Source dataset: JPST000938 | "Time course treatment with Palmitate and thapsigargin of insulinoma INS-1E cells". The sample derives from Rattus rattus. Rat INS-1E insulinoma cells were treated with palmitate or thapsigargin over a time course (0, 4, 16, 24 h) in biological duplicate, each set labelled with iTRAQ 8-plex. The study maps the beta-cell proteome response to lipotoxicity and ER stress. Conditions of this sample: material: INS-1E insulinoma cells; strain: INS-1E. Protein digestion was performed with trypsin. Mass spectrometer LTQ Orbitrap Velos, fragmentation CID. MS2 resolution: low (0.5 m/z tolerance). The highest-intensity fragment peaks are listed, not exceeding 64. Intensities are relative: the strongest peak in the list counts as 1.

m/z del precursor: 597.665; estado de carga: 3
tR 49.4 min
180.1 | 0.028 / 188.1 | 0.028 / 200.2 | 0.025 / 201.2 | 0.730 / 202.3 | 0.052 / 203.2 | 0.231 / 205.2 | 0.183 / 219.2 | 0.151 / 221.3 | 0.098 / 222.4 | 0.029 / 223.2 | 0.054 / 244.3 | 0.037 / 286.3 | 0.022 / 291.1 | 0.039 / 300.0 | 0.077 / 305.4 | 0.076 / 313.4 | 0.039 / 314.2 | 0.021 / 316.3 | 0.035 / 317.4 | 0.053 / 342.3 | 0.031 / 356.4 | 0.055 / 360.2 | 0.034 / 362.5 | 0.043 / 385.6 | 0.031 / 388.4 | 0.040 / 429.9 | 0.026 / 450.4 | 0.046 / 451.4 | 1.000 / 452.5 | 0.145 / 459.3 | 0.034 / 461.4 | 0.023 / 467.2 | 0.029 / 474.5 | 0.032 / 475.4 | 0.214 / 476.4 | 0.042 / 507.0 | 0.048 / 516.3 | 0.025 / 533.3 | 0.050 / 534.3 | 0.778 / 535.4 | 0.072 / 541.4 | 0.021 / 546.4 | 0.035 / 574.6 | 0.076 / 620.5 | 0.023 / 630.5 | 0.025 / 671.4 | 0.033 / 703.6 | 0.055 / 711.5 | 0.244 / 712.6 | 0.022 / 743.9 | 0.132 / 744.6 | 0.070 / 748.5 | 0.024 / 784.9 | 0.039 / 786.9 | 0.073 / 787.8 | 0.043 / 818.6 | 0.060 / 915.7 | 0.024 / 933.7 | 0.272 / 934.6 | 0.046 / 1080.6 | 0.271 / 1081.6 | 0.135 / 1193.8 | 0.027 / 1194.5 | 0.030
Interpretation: [+304.2054]-GLVEDDFLM[+15.9949]K[+304.2054]
ID confidence: 0.99
Could also be: nothing close
Elemental formula: C66[13C]14H131N17[15N]2O24S
Calculated monoisotopic mass: 1789.9745 Da
Intensity explained: 41%
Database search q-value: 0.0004
Protein: SET binding factor 1 (Sbf1, M0RAP5)
Residues: 409-418
Observed mass: 1789.973 Da
Peaks accounted for: 362.5 b1 | 451.4 y1 | 452.5 y1 M+1 | 475.4 b2 | 476.4 b2 M+1 | 546.4 a3 | 574.6 b3 | 703.6 b4 | 711.5 y3 | 712.6 y3 M+1 | 818.6 b5 | 933.7 b6 | 934.6 b6 M+1 | 1080.6 b7 | 1081.6 b7 M+1 | 1193.8 b8